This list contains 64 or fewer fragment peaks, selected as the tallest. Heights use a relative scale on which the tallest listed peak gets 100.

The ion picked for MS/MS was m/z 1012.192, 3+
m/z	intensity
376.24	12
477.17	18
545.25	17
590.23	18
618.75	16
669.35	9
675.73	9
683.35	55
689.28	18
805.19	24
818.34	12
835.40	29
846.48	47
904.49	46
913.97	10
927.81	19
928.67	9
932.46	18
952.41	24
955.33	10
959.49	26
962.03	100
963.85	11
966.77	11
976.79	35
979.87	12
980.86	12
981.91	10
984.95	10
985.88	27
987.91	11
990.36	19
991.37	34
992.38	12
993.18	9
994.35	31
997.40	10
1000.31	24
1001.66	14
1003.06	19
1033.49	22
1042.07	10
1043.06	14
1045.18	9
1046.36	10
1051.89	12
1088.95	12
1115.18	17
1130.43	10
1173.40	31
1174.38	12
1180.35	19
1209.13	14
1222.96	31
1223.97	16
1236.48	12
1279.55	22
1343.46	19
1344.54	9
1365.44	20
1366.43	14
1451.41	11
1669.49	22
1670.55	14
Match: (tmt)-SFVLEFHFEPNDYFTNEVLTK(tmt) (secure)
Modifications: a TMT 6/10/11-plex tag on the N-terminus and a TMT 6/10/11-plex tag on K21
Intensity explained: 48%
Backbone bonds with an ion: 13 of 20
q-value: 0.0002
Taxon: Mus musculus
Cleavage: one end was not made by the enzyme
Residues whose order the peaks leave open: S1-E5, H7-F8, P10-D12
Labelled peaks:
- 376.24: y1
- 477.17: y2
- 590.23: y3
- 618.75: b8++
- 683.35: b9++
- 689.28: y4
- 805.19: b5
- 818.34: y5
- 835.40: y12++
- 846.48: b12++
- 927.81: b13++
- 932.46: y6
- 952.41: b6
- 1001.66: b14++
- 1033.49: y7
- 1042.07: y15++
- 1051.89: b15++
- 1115.18: y16++
- 1173.40: b17++
- 1180.35: y8
- 1222.96: b18++
- 1236.48: b8 or y18++
- 1279.55: b19++
- 1343.46: y9
- 1344.54: y9 M+1
- 1365.44: b9
- 1366.43: b9 M+1
- 1669.49: y12
- 1670.55: y12 M+1

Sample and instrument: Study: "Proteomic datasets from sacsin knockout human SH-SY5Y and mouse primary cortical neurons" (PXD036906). Species: Mus musculus. The protease here was trypsin. Ion dissociation was performed by CID. The fragment scans are low resolution (about ±0.5 m/z).